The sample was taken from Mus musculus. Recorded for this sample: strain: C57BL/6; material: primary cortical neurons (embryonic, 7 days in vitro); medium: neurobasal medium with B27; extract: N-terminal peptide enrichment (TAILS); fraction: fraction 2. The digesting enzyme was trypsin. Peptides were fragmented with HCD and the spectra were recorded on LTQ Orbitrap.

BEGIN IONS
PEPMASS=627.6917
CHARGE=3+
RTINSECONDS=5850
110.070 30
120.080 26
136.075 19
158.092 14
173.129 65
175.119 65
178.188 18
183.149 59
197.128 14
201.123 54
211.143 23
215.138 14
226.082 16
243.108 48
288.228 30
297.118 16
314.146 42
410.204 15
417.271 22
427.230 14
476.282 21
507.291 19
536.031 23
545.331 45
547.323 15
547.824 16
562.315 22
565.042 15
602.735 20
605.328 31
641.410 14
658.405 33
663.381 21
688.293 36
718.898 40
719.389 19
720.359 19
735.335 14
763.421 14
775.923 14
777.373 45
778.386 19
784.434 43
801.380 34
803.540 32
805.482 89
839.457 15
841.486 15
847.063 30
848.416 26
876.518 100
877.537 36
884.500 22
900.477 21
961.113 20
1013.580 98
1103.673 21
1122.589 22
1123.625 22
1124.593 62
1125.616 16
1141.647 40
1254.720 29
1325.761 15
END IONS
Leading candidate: ISINQALQHAFIQEK[Dimethyl]I
Estimated confidence: very likely
Error: +0.7 ppm; Intensity explained: 51%; Backbone bonds with an ion: 13 of 15; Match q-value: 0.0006
Annotated peaks: 110.070 = immonium H, 120.080 = immonium F, 173.129 = a2, 201.123 = b2, 243.108 = int. NQ, 288.228 = y2, 314.146 = int. NQA, 417.271 = y3, 427.230 = int. INQA, 507.291 = y8^2+, 545.331 = y4, 562.315 = y9-H2O^2+, 658.405 = y5, 663.381 = y11^2+, 718.898 = y12-NH3^2+, 775.923 = y13-NH3^2+, 784.434 = y13^2+, 805.482 = y6, 876.518 = y7, 884.500 = y15^2+, 1013.580 = y8, 1123.625 = y9-H2O, 1141.647 = y9, 1254.720 = y10, 1325.761 = y11